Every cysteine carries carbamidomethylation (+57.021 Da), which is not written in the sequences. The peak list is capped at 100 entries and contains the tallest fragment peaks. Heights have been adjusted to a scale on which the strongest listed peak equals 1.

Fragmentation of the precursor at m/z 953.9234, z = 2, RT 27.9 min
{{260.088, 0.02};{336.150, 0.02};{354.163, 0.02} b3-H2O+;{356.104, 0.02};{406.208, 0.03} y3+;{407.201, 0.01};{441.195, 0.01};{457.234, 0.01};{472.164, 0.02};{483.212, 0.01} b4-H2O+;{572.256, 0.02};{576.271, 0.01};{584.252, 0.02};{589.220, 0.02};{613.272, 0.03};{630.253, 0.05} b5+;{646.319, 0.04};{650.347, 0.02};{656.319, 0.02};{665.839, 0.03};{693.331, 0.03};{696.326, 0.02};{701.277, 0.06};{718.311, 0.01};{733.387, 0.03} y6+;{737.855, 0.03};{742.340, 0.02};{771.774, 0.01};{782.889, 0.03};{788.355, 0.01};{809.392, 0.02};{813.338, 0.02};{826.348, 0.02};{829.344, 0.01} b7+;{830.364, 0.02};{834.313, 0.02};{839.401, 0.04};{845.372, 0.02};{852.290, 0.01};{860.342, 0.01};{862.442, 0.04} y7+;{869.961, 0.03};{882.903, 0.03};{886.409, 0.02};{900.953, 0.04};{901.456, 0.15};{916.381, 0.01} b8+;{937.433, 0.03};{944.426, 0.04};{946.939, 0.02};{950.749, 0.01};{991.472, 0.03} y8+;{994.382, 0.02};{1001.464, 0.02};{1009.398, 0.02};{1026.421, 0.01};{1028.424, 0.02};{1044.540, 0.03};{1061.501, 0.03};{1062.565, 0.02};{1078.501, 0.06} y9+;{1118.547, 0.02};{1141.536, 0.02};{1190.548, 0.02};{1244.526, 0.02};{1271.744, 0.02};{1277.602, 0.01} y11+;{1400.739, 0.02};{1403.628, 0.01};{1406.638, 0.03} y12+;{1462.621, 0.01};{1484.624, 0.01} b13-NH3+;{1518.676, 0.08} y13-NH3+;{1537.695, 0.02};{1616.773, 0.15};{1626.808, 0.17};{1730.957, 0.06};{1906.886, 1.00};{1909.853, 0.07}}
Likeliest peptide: EEIEEAQSEEDLVQMK, probability 90%
Modified residues: none
Chemical formula: C78H127N19O34S
Mass error: -10.0 ppm
From protein: J domain-containing protein (PDIGIT_LOCUS5128, A0A9W4UAI9)
Species: Periconia digitata
Observed mass: 1905.832 Da

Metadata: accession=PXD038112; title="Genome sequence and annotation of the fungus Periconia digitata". Organism(s): Periconia digitata. The digestion used trypsin. The spectra were recorded on timsTOF Pro.